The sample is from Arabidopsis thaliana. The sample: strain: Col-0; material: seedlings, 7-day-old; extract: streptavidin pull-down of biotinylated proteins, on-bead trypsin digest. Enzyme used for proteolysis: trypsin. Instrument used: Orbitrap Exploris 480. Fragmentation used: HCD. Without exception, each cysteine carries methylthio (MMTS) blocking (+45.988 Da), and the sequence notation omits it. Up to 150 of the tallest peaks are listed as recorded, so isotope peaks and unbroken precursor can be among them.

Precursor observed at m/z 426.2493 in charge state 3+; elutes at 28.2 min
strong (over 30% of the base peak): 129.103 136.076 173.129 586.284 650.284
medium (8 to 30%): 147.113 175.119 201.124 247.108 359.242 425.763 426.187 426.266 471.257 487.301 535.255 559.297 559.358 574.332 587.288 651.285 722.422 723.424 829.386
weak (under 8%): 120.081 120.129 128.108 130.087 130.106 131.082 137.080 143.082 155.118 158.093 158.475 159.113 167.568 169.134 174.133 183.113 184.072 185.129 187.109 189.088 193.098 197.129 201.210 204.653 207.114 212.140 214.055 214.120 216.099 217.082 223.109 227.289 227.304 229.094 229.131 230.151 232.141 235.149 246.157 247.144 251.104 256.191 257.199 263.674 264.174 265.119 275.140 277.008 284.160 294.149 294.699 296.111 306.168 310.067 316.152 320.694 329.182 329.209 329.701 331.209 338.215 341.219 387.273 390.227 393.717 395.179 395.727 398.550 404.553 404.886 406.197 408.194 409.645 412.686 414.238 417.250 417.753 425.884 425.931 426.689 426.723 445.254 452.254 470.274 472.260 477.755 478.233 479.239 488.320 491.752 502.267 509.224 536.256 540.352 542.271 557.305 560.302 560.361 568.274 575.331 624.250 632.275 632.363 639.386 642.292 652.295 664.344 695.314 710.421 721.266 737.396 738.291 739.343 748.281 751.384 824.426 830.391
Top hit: KKPVSYSQLAR
P(correct): 99%
Elemental formula: C57H97N17O16
Bond coverage: 8 of 10
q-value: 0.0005
Measured neutral mass: 1275.726 Da
Assigned peaks: 175.119 (y1), 246.157 (y2), 359.242 (y3), 487.301 (y4), 574.332 (y5), 737.396 (y6), 824.426 (y7), 257.199 (b2), 129.103 (b2^2+), 540.352 (b5), 395.727 (b7^2+), 158.093 (y1-17), 229.131 (y2-17), 470.274 (y4-17), 557.305 (y5-17), 502.267 (y9-17^2+), 284.160 (internal PVS), 329.182 (internal SQL), 136.076 (immonium Y), 137.080 (immonium Y M+1), 575.331 (y5 M+1)